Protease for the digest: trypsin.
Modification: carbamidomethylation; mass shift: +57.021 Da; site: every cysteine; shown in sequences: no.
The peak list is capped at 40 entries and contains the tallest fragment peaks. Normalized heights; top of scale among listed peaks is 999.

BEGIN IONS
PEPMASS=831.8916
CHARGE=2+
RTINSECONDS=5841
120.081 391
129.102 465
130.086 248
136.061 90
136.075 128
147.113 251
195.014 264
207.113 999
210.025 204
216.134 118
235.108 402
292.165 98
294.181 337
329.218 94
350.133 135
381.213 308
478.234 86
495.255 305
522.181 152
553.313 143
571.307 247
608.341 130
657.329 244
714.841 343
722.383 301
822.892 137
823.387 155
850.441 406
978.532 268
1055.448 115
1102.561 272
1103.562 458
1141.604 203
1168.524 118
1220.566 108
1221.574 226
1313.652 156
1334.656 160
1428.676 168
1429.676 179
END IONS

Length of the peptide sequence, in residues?
Peptide length = 14 residues.

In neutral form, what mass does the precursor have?
Applying (m/z − 1.00728) × 2 yields 1661.769 Da.

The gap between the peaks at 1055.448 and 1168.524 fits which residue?
Observed difference: 113.076. Matching residue: leucine or isoleucine (L/I). Residue mass: 113.084.

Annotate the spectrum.
147.11 -> y1, 294.18 -> y2, 381.21 -> y3, 495.26 -> y4, 608.34 -> y5, 722.38 -> y6, 850.44 -> y7, 978.53 -> y8, 1141.60 -> y9, 571.31 -> y9^2, 1313.65 -> y11, 657.33 -> y11^2, 1428.68 -> y12, 714.84 -> y12^2, 235.11 -> b2, 350.13 -> b3, 522.18 -> b5, 1055.45 -> b9, 1168.52 -> b10, 129.10 -> y1-H2O, 130.09 -> y1-NH3, 478.23 -> y4-NH3, 207.11 -> a2, 822.89 -> prec-H2O^2, 292.17 -> internal YK, 120.08 -> Imm-F, 136.08 -> Imm-Y, 823.39 -> prec-H2O^2+i, 1429.68 -> y12+i

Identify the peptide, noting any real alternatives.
{"SFDGDYKQNINSFK": "99%"}

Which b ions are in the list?
b2, b3, b5, b9 and b10.

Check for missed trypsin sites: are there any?
1 skipped, after K7.

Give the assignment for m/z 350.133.
The identity of the m/z 350.133 peak is b3: the first 3 residues (SFD), charge 1+.

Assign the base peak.
The peak at m/z 207.113 belongs to a2, i.e. the first 2 residues (SF), charge 1+, minus CO.